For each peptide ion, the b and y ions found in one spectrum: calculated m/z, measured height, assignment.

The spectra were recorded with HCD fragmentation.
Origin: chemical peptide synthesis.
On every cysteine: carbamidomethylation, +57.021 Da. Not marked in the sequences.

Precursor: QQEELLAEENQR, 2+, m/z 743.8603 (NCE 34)
175.119 235 y1
257.124 127 b2
303.178 35 y2
386.167 28 b3
417.220 126 y3
546.263 191 y4
675.306 381 y5
746.343 999 y6
859.427 906 y7
972.511 502 y8
1101.553 285 y9
1230.596 472 y10

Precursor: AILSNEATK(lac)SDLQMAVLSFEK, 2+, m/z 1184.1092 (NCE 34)
147.113 422 y1
185.128 725 b2
276.155 234 y2
385.245 329 b4
423.224 261 y3
510.256 523 y4
623.340 999 y5
722.408 539 y6
793.445 547 y7
1367.688 619 y12

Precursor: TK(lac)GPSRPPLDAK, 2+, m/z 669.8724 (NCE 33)
147.113 321 y1
218.150 523 y2
302.171 360 b2
333.177 98 y3
359.193 136 b3
519.291 84 y10^2+
596.820 39 b11^2+
619.349 188 y11^2+
640.366 115 y6
699.378 133 b6
980.552 227 y9
1006.568 62 b9
1037.574 999 y10
1121.595 681 b10
1192.632 94 b11

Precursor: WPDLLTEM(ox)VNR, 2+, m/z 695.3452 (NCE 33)
175.119 309 y1
284.139 98 b2
289.162 120 y2
388.230 109 y3
399.166 177 b3
512.250 103 b4
535.266 173 y4
602.306 224 y10^2+
625.334 35 b5
664.308 278 y5
765.356 999 y6
878.440 779 y7
991.524 433 y8
1106.551 509 y9
1203.604 684 y10

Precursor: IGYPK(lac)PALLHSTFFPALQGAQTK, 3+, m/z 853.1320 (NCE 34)
147.113 89 y1
171.113 170 b2
248.160 144 y2
334.176 94 b3
376.219 71 y3
431.229 26 b4
447.256 69 y4
457.259 110 y9^2+
504.278 323 y5
631.345 26 b5
632.336 172 y6
728.398 20 b6
745.420 164 y7
766.896 64 y14^2+
799.435 22 b7
816.457 125 y8
823.438 24 y15^2+
913.510 999 y9
915.499 200 y17^2+
964.025 284 y18^2+
1060.579 285 y10
1064.083 61 y19^2+
1112.610 159 y20^2+
1207.647 144 y11
1222.652 26 y22^2+
1308.695 160 y12
1395.727 263 y13
1532.786 238 y14
1645.870 54 y15
1927.044 45 y18

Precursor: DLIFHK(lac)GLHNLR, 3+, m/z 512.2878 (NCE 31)
175.119 340 y1
229.118 548 b2
270.156 58 y4^2+
288.203 66 y2
342.202 140 b3
355.209 26 y6^2+
402.246 122 y3
442.237 6 b7^2+
455.267 365 y7^2+
498.779 12 b8^2+
523.796 999 y8^2+
539.305 276 y4
597.331 864 y9^2+
626.330 20 b5
653.873 363 y10^2+
709.410 419 y6
710.415 195 y11^2+
826.446 17 b6
883.467 55 b7
909.526 412 y7
996.551 12 b8
1046.585 47 y8
1193.654 4 y9

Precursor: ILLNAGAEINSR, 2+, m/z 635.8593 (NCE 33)
175.119 375 y1
227.175 699 b2
340.259 74 b3
376.194 89 y3
489.278 193 y4
618.321 224 y5
689.358 186 y6
746.379 953 y7
817.416 657 y8
931.459 999 y9
1044.543 710 y10
1157.627 82 y11